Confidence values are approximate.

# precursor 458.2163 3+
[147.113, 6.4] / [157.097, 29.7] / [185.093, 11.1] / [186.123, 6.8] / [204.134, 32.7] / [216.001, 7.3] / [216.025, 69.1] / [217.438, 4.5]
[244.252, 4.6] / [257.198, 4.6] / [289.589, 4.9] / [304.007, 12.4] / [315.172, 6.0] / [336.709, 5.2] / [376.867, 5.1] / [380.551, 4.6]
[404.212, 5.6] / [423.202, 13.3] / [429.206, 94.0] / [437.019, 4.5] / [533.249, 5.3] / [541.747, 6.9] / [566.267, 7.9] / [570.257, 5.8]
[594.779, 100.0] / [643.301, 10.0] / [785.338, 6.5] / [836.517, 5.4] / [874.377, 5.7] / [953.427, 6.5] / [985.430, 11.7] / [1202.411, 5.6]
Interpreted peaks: 594.779 y11²⁺, 429.206 y12³⁺, 204.134 y2, 157.097 a2, 185.093 b2, 643.301 y12²⁺, 566.267 y10²⁺, 186.123 y2-H2O, 147.113 y1, 315.172 y3-H2O, 874.377 y8, 404.212 y4, 533.249 y5
Likeliest peptide: SPGTRPEDEAEGK
ID confidence: 99%
Elemental formula: C55H89N17O24
Calculated mass: 1371.6266 Da
Matched intensity: 63%
Residues the ladder does not order: T4-R5, P6-D8, A10-E11

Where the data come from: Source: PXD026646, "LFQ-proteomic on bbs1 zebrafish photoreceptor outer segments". The origin of the sample is Danio rerio. Experimental condition: material: photoreceptor outer segments (retina); genotype: bbs1 knockout; time: adult, 5 months; extract: sucrose gradient enriched outer segments. Enzyme used for proteolysis: trypsin. Tandem mass spectra were obtained on Q Exactive HF by means of HCD fragmentation.